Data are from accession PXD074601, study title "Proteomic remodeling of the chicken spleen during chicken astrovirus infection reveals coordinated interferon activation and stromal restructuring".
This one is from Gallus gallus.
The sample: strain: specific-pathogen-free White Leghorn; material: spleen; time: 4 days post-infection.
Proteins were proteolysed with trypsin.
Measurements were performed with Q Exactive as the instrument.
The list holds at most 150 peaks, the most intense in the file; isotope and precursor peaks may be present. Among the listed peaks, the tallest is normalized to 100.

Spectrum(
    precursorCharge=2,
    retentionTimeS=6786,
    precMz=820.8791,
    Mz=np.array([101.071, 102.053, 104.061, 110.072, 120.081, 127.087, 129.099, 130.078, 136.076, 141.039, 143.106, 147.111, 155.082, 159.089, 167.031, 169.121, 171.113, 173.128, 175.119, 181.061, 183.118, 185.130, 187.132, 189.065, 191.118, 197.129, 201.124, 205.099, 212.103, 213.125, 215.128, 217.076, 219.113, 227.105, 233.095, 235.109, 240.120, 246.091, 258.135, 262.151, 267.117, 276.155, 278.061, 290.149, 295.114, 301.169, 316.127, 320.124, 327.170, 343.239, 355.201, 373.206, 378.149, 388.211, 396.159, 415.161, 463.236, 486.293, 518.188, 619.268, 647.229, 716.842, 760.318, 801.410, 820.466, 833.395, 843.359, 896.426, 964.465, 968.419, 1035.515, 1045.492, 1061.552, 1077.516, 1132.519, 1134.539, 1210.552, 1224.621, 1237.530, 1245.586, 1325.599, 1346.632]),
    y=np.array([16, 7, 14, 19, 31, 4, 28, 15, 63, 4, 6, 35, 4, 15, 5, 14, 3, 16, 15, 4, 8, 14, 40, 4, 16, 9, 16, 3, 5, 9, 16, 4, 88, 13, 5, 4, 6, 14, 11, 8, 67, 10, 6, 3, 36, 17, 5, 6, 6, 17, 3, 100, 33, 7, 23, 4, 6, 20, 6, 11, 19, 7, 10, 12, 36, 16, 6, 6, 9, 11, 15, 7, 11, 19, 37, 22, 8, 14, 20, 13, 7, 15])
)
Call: YMTISDEWEIPEK (very strong, 99%)
PTMs: none; Precursor mass error: -0.2 ppm; Protein match: Eukaryotic translation initiation factor 3 subunit B (EIF3B, A0A8V0ZC55); Neutral mass: 1639.744 Da
Identified fragments:
imm(Y)	136.076
y1	147.111
imm(W)	159.089
a2	267.117
y2	276.155
b2	295.114
y3-18	355.201
y3	373.206
b3-18	378.149
b3	396.159
y4	486.293
internal SDEW	518.188
y6	801.410
y8	1045.492
y9	1132.519
y10	1245.586
y11	1346.632